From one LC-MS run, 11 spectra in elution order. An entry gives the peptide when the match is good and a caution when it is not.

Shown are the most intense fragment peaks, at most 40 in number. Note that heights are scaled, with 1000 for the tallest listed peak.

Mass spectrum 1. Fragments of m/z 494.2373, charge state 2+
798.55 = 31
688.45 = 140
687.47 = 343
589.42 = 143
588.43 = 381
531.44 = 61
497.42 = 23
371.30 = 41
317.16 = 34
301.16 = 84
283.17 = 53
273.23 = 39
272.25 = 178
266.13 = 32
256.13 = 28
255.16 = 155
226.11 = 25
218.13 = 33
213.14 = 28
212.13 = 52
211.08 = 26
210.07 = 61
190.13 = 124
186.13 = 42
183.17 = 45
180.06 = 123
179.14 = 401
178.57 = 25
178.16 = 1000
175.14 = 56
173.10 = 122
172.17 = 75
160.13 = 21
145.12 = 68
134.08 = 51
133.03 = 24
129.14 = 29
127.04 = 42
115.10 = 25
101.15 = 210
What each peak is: y1 +R (175.14); y2 +P (272.25); y3 +V (371.30); y4 +C[Carbamidomethyl] (531.44); y5 +G (588.43); y6 +V (687.47); b2 +DG (173.10); b3 +Q (301.16); y2-NH3 (255.16); y7-NH3 (798.55); b3-H2O (283.17); a2 (145.12); y5 isotope (589.42); y6 isotope (688.45)
Hits:
* DGQVGC[Carbamidomethyl]VPR | 0.99
Formula: C39H66N14O14S
Matched intensity: 41%
Peptide ends: one end was not made by the enzyme

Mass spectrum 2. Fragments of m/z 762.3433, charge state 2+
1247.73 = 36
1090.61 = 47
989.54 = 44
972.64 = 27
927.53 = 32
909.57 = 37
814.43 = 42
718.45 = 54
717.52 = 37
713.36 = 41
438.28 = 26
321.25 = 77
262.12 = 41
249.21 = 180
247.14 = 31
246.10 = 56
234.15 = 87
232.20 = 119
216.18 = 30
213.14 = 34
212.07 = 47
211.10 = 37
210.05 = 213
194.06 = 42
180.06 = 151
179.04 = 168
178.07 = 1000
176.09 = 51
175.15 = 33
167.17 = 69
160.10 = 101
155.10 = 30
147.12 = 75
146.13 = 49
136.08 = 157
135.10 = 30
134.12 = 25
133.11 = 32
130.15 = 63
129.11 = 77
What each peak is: y1 +K (147.12); y2 +S (234.15); y3 +S (321.25); y10 (1247.73); b7 (989.54); b8 +T (1090.61); y1-H2O (129.11); y2-H2O (216.18); a2 (249.21); a5 (718.45)
Hits:
* YIC[Carbamidomethyl]DH[Carbamidomethyl]QDTLSSK | 0.45
* [Carbamidomethyl]-YIC[Carbamidomethyl]DHQDTLSSK | 0.15
* YIC[Carbamidomethyl]DHQD[Carbamidomethyl]TLSSK | 0.10
* something else | 0.30
The fragments leave the site open.

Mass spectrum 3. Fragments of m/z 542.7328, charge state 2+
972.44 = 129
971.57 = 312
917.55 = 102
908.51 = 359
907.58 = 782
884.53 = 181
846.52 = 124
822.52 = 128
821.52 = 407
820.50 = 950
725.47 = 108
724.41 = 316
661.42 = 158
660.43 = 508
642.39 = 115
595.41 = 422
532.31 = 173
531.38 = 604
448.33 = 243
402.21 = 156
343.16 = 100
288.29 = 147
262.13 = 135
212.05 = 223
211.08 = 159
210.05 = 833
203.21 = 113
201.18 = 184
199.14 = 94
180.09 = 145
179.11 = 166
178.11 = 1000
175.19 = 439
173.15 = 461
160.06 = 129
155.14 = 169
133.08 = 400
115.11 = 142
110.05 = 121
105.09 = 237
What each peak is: y1 +R (175.19); y2 +I (288.29); y3 +C[Carbamidomethyl] (448.33); y4 +M[Oxidation] (595.41); y5 +E (724.41); y6 +C[Carbamidomethyl] (884.53); y7 +S (971.57); b2 +LS (201.18); b3-H2O (343.16); a2 (173.15); y5 isotope (725.47); y7 isotope (972.44)
Hits:
* LSC[Carbamidomethyl]EM[Oxidation]C[Carbamidomethyl]IR | 0.99
Formula: C41H73N13O15S3
Matched intensity: 26%
Peptide ends: one end was not made by the enzyme

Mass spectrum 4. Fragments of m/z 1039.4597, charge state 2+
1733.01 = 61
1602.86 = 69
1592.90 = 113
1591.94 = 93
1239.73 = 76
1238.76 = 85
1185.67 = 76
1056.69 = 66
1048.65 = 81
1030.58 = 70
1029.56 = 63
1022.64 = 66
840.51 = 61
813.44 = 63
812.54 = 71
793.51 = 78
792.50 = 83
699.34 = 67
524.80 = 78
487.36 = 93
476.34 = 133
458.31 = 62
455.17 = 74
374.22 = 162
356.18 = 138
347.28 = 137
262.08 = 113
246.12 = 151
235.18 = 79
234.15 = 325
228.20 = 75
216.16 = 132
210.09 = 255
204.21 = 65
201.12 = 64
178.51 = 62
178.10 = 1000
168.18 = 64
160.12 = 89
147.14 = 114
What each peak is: y1 +K (147.14); y2 +S (234.15); y3 +L (347.28); y4 +E (476.34); y7 +NSD (792.50); y9 +ET (1022.64); y11 +SE (1238.76); y14 +TDH (1591.94); b2 +[Carbamidomethyl]-TS (246.12); b3 +Q (374.22); b4 +L (487.36); b7 +TDH (840.51); b9 +SE (1056.69); b10 +E (1185.67); b14 (1602.86); y2-H2O (216.16); y4-H2O (458.31); b2-H2O (228.20); b3-H2O (356.18); a7 (812.54); p-H2O++ (1030.58); y11 isotope (1239.73); y14 isotope (1592.90)
Hits:
* [Carbamidomethyl]-TSQLTDHSEETNSDELSK | 0.70
* something else | 0.30

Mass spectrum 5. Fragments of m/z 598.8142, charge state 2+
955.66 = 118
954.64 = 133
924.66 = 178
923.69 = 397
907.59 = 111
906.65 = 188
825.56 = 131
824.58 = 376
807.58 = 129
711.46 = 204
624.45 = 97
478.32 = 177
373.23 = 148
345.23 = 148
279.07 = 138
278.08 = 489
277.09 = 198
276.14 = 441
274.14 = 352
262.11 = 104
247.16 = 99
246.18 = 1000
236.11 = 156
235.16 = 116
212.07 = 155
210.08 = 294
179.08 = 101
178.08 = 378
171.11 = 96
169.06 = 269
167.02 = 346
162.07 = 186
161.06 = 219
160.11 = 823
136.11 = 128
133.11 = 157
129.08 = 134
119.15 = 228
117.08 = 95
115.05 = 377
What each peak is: y5 (624.45); y6 +S (711.46); y7 +L (824.58); y8 +V (923.69); b2 +C[Carbamidomethyl]L (274.14); b3 +V (373.23); y1-H2O (115.05); a2 (246.18); a3 (345.23); y1 or a1 (133.11); y7 isotope (825.56); y8 isotope (924.66)
Hits:
* C[Carbamidomethyl]LVLSTRPHN | 0.99
Formula: C50H85N17O15S
Matched intensity: 37%
Peptide ends: one end was not made by the enzyme

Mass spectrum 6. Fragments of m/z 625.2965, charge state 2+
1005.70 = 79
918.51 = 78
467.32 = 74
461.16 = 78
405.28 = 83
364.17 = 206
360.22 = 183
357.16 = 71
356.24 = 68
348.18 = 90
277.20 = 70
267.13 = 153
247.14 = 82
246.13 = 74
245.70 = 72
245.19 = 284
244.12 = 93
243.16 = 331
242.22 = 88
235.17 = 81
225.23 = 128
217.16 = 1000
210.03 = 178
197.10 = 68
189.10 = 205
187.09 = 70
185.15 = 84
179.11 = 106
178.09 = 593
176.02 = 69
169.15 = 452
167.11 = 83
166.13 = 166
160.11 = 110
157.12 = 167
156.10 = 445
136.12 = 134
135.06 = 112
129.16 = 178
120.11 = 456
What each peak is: y1 +H (156.10); y2 +S (243.16); y3 +I (356.24); y8 (918.51); y9 +S (1005.70); b2 +FP (245.19); y2-H2O (225.23); y4-NH3 (467.32); a2 (217.16)
Hits:
* FPSGTFEQISH | 0.99
Formula: C57H80N14O18
Matched intensity: 35%
Peptide ends: one end was not made by the enzyme

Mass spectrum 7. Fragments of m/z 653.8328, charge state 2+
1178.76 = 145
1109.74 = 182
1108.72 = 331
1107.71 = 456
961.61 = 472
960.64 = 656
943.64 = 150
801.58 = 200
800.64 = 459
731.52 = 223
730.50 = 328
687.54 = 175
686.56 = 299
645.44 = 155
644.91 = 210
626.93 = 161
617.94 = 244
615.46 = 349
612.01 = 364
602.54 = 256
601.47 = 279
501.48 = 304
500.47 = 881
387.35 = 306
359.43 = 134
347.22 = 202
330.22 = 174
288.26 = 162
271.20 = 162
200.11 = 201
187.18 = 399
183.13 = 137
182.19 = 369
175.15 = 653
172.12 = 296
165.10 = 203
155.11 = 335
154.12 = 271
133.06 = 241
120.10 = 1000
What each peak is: y1 +R (175.15); y2 +I (288.26); y3 +V (387.35); y4 +I (500.47); y5 +D (615.46); y6 +A (686.56); y7 +N (800.64); y8 +C[Carbamidomethyl] (960.64); y9 +F (1107.71); y10 +A (1178.76); b2 +QA (200.11); b3 +F (347.22); y2-NH3 (271.20); y8-NH3 (943.64); b2-H2O (182.19); b3-NH3 (330.22); a2 (172.12); p-H2O++ (644.91); immonium F (120.10); y4 isotope (501.48); y6 isotope (687.54); y7 isotope (801.58); y8 isotope (961.61); y9 isotope (1108.72)
Hits:
* QAFC[Carbamidomethyl]NADIVIR | 0.99
Formula: C56H91N17O17S
Matched intensity: 69%
Peptide ends: one end was not made by the enzyme

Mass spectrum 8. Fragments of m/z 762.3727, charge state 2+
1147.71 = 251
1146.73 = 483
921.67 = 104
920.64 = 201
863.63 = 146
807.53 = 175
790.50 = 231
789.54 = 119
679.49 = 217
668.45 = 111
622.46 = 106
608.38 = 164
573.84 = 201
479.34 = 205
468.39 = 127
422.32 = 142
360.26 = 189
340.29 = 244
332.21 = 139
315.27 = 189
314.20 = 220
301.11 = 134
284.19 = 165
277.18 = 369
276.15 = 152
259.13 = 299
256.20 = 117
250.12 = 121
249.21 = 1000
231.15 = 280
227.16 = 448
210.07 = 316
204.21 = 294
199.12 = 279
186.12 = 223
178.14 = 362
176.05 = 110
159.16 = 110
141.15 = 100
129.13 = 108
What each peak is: none
Hits: no peptide assigned

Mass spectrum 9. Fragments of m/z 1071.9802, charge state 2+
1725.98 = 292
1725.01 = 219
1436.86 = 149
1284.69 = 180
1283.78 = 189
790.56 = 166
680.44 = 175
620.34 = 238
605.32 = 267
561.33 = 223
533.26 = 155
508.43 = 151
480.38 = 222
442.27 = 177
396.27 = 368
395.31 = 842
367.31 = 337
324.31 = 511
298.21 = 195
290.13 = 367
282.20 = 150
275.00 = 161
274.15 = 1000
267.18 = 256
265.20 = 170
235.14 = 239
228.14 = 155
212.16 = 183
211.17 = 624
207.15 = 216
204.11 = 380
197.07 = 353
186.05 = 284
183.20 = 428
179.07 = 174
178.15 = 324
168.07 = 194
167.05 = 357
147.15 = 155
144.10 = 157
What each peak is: none
Hits: no peptide assigned

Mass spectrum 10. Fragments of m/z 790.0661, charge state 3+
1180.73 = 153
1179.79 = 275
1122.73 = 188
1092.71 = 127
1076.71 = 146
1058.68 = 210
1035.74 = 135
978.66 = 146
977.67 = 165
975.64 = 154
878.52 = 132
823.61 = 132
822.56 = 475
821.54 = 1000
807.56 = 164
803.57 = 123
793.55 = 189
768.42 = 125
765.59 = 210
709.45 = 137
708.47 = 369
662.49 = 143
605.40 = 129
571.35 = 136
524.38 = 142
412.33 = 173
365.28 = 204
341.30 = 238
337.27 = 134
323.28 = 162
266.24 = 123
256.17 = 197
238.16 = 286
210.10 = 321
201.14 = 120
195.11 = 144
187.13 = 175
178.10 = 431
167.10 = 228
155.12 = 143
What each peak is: none
Hits: no reliable match

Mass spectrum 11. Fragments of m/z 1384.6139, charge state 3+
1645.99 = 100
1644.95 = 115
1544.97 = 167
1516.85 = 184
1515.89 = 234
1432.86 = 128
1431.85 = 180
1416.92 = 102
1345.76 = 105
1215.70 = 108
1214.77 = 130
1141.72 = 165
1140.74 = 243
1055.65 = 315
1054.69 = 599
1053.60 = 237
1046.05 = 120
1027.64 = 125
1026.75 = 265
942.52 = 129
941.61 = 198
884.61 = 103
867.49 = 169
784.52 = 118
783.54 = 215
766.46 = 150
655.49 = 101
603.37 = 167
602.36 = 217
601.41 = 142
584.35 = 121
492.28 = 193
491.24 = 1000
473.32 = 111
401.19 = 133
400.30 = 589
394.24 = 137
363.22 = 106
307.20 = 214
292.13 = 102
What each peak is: y2 +C[Carbamidomethyl]K (307.20); y3 +S (394.24); y4 +P (491.24); y6 +FQ (766.46); y7 +T (867.49); y9 +GE (1053.60); y10 +S (1140.74); y12 +YQ (1431.85); y13 +I (1544.97); b3 +[Carbamidomethyl]-RAD (400.30); b5 +PS (584.35); b6 +A (655.49); b7 +Q (783.54); b8 +T (884.61); b9 +G (941.61); b10 +I (1054.69); b11 +C[Carbamidomethyl] (1214.77); b12 +M (1345.76); b13 +A (1416.92); b14 +V (1515.89); b15 +E (1644.95); b19++ (1046.05); y4-H2O (473.32); y5-H2O (601.41); y5-NH3 (602.36); a10 (1026.75); b3 isotope (401.19); y4 isotope (492.28); b7 isotope (784.52); b9 isotope (942.52); b10 isotope (1055.65); y10 isotope (1141.72); b11 isotope (1215.70); y12 isotope (1432.86); b14 isotope (1516.85); b15 isotope (1645.99)
Hits:
* [Carbamidomethyl]-RADPSAQTGIC[Carbamidomethyl]MAVEGDNC[Carbamidomethyl]VFDGVIYQSGETFQPSC[Carbamidomethyl]K | 0.70
* something else | 0.30

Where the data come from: The protein sample was treated with trypsin for digestion. Note that fragmentation was by HCD. The fragment scans are low resolution (about ±0.5 m/z).